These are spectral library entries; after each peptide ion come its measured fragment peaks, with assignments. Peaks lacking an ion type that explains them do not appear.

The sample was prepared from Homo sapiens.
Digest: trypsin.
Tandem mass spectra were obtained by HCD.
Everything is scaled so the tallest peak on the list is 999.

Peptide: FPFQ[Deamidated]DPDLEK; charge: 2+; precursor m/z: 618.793
BEGIN PEAKS
    545.26=999 <y9++>
    601.32=472 <y5>
    992.46=427 <y8>
    217.13=261 <a2>
    245.13=238 <b2>
    636.27=237 <b5>
    845.39=180 <y7>
    120.08=172 <imm. F>
    716.35=128 <y6>
    389.24=105 <y3>
    1090.49=89 <b9>
    147.11=79 <y1>
    496.73=78 <y8++>
    848.35=77 <b7>
    392.20=61 <b3>
    489.20=53 <int(PFQ[Deamidated]D)>
    129.10=25 <y1-H2O>
    521.24=25 <b4>
    277.12=22 <int(FQ[Deamidated])>
    276.16=21 <y2>
    536.25=21 <y9-H2O++>
    130.09=18 <y1-NH3>
    258.15=14 <y2-H2O>
    213.09=14 <int(DP)>
END PEAKS
Chance of being right: 0.99

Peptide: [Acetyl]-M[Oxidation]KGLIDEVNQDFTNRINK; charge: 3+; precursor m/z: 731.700
BEGIN PEAKS
    938.48=999 <y16++>
    845.41=836 <b7>
    1007.53=818 <y8>
    892.51=721 <y7>
    1249.63=646 <y10>
    129.10=637 <y1-H2O>
    745.43=563 <y6>
    147.11=474 <y1>
    726.03=441 <precursor-NH3+++>
    944.47=436 <b8>
    853.43=429 <y14++>
    261.16=416 <y2>
    766.36=414 <b13-H2O++>
    625.33=360 <y10++>
    725.71=356 <precursor-H2O+++>
    716.38=345 <b6>
    254.15=323 <b2-CH4SO>
    375.17=259 <b3>
    171.11=255 <int(GL)>
    120.08=248 <imm. F>
    318.15=230 <b2>
    102.05=227 <imm. E>
    504.27=220 <y8++>
    739.38=220 <y12++>
    909.99=218 <y15++>
    446.75=215 <y7++>
    130.09=199 <y1-NH3>
    358.14=199 <int(NQD)>
    300.14=198 <b2-H2O>
    488.26=196 <b4>
    989.51=179 <y8-H2O>
    143.12=176 <int(GL-CO)>
    423.21=175 <b7++>
    101.07=171 <imm. Q>
    601.34=168 <b5>
    568.31=163 <y9++>
    460.26=160 <a4>
    559.79=121 <y9-NH3++>
    245.08=115 <int(DE)>
    243.11=103 <int(NQ)>
END PEAKS
Chance of being right: 0.99

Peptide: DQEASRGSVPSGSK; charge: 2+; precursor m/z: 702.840
BEGIN PEAKS
    475.25=999 <y5>
    930.42=938 <b9>
    902.43=629 <a9>
    645.32=440 <y13++>
    129.10=275 <y1-H2O>
    693.83=274 <precursor-H2O++>
    291.17=258 <y3>
    147.11=239 <y1>
    244.09=198 <b2>
    234.14=192 <y2>
    130.09=176 <y1-NH3>
    457.24=166 <y5-H2O>
    1171.53=165 <b12>
    831.36=158 <b8>
    1161.58=155 <y12>
    1258.56=129 <b13>
    636.81=110 <y13-NH3++>
    1114.52=110 <b11>
    1032.54=108 <y11>
    378.20=102 <y4>
    329.14=101 <int(QEA)>
    1230.57=88 <a13>
    373.13=84 <b3>
    516.77=82 <y11++>
    636.32=66 <y13-H2O++>
    961.50=64 <y10>
    242.11=63 <int(PSG)>
    718.37=59 <y8>
    216.13=55 <y2-H2O>
    687.30=51 <b6>
    227.07=50 <b2-NH3>
    226.08=47 <b2-H2O>
    1096.49=47 <b11-H2O>
    1240.55=44 <b13-H2O>
    224.10=44 <int(PSG-H2O)>
    913.41=43 <b9-NH3>
    185.09=43 <int(PS)>
    803.36=41 <a8>
    574.32=41 <y6>
    145.06=40 <int(GS)>
    1086.52=39 <a11>
    912.41=24 <b9-H2O>
    581.80=23 <y12++ isotope>
    814.33=23 <b8-NH3>
    944.48=22 <y10-NH3>
    273.15=21 <y3-H2O>
    1027.47=21 <b10>
    999.48=20 <a10>
    581.29=19 <y12++>
    360.19=19 <y4-H2O>
    744.32=18 <b7>
    407.17=17 <b8-H2O++>
    311.13=17 <int(QEA-H2O)>
    102.06=16 <imm. E>
    857.45=16 <y9-NH3>
    444.17=16 <b4>
    356.11=15 <b3-NH3>
    481.25=15 <y10++>
END PEAKS
Chance of being right: 0.99

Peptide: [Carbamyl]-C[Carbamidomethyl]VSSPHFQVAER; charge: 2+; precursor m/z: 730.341
BEGIN PEAKS
    983.50=999 <y8>
    204.05=758 <b1>
    1157.57=670 <y10>
    749.39=537 <y6>
    175.12=400 <y1>
    492.26=340 <y8++>
    1070.54=336 <y9>
    443.73=319 <y7++>
    303.11=301 <b2>
    602.32=231 <y5>
    886.45=230 <y7>
    176.05=217 <a1>
    372.13=179 <b3-H2O>
    1256.64=169 <y11>
    235.12=167 <int(PH)>
    375.20=150 <y3>
    133.04=118 <imm. C(cam)>
    474.27=109 <y4>
    371.19=86 <int(VSSP)>
    579.29=83 <y10++>
    966.48=80 <y8-NH3>
    158.09=74 <y1-NH3>
    721.83=62 <precursor-NH3++>
    628.82=59 <y11++>
    207.13=54 <int(PH-CO)>
    711.29=52 <b6>
    535.77=49 <y9++>
    390.14=45 <b3>
    428.21=45 <int(QVAE)>
    1139.56=43 <y10-H2O>
END PEAKS
Chance of being right: 0.99